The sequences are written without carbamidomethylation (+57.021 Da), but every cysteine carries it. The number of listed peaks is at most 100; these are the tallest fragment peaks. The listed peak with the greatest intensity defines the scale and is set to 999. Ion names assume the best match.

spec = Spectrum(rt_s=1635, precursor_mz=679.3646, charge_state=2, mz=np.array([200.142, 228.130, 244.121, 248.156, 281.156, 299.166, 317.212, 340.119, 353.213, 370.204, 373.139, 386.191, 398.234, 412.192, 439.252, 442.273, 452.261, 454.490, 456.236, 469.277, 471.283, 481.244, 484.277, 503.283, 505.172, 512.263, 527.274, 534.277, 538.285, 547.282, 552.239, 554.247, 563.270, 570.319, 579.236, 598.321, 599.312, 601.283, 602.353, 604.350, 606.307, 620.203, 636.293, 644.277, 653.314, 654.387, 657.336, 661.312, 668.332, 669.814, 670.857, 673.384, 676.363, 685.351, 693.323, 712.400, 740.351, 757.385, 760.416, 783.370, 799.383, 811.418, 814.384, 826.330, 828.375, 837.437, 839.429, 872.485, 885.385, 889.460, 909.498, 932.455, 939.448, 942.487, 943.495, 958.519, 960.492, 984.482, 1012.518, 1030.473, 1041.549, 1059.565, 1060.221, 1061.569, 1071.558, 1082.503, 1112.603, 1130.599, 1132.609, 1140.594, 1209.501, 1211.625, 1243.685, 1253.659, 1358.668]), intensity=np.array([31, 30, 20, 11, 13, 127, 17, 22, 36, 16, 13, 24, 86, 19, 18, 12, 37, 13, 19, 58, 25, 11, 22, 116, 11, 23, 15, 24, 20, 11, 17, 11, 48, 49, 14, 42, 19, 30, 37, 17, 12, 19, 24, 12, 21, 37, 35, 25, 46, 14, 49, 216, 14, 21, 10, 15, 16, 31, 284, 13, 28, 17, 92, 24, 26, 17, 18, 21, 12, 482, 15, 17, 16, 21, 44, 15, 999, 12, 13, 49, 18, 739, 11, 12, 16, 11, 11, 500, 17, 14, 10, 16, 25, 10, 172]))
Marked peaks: y3 at 317.212; y5 at 503.283; y6 at 602.353; y7 at 673.384; y8 at 760.416; y9 at 889.460; y10 at 960.492; y11 at 1059.565; y12 at 1130.599; y13 at 1243.685; b2 at 228.130; b3 at 299.166; b4 at 398.234; b5 at 469.277; b6 at 598.321; b7 at 685.351; b13 at 1211.625; y10-H2O at 942.487; y11-H2O at 1041.549; y12-H2O at 1112.603; b3-H2O at 281.156; b7-NH3 at 668.332; b9-H2O at 837.437; a2 at 200.142; a6 at 570.319; parent-NH3^2 at 670.857
First choice: NLAVAESAVADGIK (0.99)
Mods: none; Theoretical neutral mass: 1356.7249 Da; Precursor mass error: -7.5 ppm; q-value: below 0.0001; Taxon: Periconia digitata; Order taken from the database: A10-D11, G12-I13

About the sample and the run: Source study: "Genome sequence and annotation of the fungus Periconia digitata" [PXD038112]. Species of origin: Periconia digitata. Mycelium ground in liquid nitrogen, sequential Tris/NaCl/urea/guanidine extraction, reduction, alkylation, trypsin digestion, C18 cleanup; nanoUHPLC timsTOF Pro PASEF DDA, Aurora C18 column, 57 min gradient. Digested with trypsin. The instrument was timsTOF Pro.